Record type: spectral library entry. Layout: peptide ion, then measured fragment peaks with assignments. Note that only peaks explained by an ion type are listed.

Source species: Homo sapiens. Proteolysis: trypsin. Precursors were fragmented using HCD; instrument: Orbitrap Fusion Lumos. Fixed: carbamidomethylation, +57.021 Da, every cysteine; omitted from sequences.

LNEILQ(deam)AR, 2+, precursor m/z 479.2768
(158.09 22.9) y1-NH3
(175.12 81.5) y1
(211.11 24.5) b2-NH3
(228.14 28.0) b2
(229.13 14.3) y2-NH3
(246.16 61.8) y2
(301.19 17.2) y5²⁺
(357.18 32.3) b3
(375.20 23.5) y3
(488.29 100.0) y4
(601.38 52.4) y5
(730.42 72.0) y6
(827.43 14.1) y7-NH3
(844.46 72.0) y7
Conf.: 0.99

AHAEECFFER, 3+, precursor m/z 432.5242
(102.06 4.8) imm. E
(110.07 7.0) imm. H
(120.08 100.0) imm. F
(133.04 18.3) imm. C(cam)
(158.09 6.8) y1-NH3
(175.12 51.9) y1
(181.11 7.1) a2
(209.11 49.0) b2
(226.12 5.7) y3²⁺
(249.12 8.3) internal FE-CO
(262.13 4.1) b3-H2O
(277.12 5.5) internal FE
(280.14 27.1) b3
(286.15 4.8) y2-H2O
(287.14 8.6) y2-NH3
(304.16 27.7) y2
(338.15 3.7) internal HAE
(409.19 25.2) b4
(434.21 6.2) y3-NH3
(451.23 96.3) y3
(467.19 3.8) internal HAEE
(510.23 4.8) a5
(520.22 6.0) b5-H2O
(538.23 26.3) b5
(598.30 49.6) y4
(698.26 11.5) b6
Conf.: 0.99